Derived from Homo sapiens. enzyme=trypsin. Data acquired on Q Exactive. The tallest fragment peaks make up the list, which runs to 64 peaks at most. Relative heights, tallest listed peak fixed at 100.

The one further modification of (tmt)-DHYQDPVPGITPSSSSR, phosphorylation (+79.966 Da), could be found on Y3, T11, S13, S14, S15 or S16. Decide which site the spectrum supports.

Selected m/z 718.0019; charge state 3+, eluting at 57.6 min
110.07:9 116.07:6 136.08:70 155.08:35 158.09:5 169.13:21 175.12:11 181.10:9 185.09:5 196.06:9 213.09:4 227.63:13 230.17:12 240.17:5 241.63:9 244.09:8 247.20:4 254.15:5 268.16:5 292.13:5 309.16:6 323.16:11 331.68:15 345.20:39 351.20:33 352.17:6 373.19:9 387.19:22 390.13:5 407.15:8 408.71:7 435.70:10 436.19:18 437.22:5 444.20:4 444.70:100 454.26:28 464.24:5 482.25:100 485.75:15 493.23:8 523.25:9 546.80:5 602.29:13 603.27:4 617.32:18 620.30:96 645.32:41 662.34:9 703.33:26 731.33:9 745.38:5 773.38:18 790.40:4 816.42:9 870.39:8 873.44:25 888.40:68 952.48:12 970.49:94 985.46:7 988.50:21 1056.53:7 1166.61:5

y5 at 523.25 and y6 at 620.30: consistent with T11, not with S13. Placement on T11 fits y5 at 523.25 and y6 at 620.30; placement on S14 does not. Ion(s) y5 at 523.25 and y6 at 620.30: match for T11, no match for S15. The modification is assigned to T11: (tmt)-DHYQDPVPGIT(ph)PSSSSR.

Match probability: 0.99
Ions assigned:
| m/z | ion |
|---|---|
| 444.70 | b5++ |
| 482.25 | b2 |
| 620.30 | y6 |
| 970.49 | y10-H3PO4 |
| 136.08 | Y immonium |
| 888.40 | b5 |
| 645.32 | b3 |
| 345.20 | b1 |
| 155.08 | internal PG |
| 351.20 | internal PVPG |
| 454.26 | a2 |
| 703.33 | y7-H3PO4 |
| 873.44 | y9-H3PO4 |
| 387.19 | b4++ |
| 617.32 | a3 |
| 773.38 | b4 |
| 436.19 | b5-NH3++ |
| 485.75 | y10-H3PO4++ |
| 602.29 | y6-H2O |
| 230.17 | whole tag |
| 323.16 | b3++ |
| 175.12 | y1 |
| 435.70 | b5-H2O++ |
| 241.63 | b2++ |
| 110.07 | H immonium |
| 816.42 | y8-H3PO4 |
| 523.25 | y5 |
| 407.15 | internal YQD |
| 244.09 | internal QD |
| 493.23 | b6++ |
| 870.39 | b5-H2O |
| 408.71 | y8-H3PO4++ |
| 985.46 | b6 |
| 352.17 | y7-H3PO4++ |
| 745.38 | a4 |
| 437.22 | y9-H3PO4++ |
| 185.09 | internal PS |
| 254.15 | internal VPG |
| 1166.61 | y12-H3PO4 |
| 268.16 | internal PGI |
| 158.09 | y1-NH3 |
| 292.13 | internal YQ |
| 464.24 | b2-H2O |
| 213.09 | internal DP |
| 603.27 | y6-NH3 |